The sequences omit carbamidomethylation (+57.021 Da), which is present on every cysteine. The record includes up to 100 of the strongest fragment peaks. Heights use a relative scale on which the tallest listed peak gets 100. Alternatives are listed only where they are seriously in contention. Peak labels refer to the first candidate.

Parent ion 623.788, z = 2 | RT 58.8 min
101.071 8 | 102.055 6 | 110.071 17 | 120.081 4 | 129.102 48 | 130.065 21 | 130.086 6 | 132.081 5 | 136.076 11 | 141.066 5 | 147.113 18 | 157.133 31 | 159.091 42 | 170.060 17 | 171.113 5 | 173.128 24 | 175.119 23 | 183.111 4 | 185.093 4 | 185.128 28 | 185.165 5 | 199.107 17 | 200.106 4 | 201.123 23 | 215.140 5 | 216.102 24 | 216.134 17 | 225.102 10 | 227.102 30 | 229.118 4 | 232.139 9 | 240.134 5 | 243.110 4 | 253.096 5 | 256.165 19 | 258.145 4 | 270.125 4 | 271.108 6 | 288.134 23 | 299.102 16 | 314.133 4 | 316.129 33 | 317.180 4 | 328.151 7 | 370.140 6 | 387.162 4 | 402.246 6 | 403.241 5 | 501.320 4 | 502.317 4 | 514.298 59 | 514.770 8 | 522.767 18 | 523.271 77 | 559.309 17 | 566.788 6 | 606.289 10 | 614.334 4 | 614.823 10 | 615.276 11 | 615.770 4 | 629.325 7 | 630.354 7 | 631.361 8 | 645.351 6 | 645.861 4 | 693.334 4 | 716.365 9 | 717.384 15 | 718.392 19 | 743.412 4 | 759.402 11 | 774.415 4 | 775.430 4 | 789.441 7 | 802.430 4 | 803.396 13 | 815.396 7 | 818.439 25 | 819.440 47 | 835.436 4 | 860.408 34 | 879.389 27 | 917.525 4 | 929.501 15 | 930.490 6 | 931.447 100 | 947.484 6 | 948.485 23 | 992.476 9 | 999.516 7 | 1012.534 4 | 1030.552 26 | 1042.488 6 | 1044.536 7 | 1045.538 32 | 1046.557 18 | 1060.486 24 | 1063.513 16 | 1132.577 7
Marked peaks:
931.447 → y9
514.298 → y4
159.091 → immonium W
860.408 → y8
316.129 → b2
1060.486 → y10
175.119 → y1
288.134 → a2
803.396 → y7
615.276 → precursor-NH3^2+
716.365 → y6
629.325 → y5
102.055 → immonium E
1042.488 → y10-H2O
387.162 → b3
Putative peptide: WEAGSSDPIER
Confidence: 99%
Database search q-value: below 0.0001 | Neutral mass: 1245.561 Da | Order not fixed by the main ion series: P8-E10
Probably co-isolated: ISPETSEVLNR (2+), giving b2 201.123, y3 402.246, y5 630.354, y6 717.384, y7 818.439, y8 947.484, y9 1044.536

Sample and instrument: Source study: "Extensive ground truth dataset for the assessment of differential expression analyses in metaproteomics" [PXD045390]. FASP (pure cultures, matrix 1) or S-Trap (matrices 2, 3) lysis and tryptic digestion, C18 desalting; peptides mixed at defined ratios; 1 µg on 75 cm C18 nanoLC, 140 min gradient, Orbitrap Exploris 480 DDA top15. Peptides were generated by digestion with trypsin. The fragmentation method was HCD, and the measurements were made on Orbitrap Exploris 480.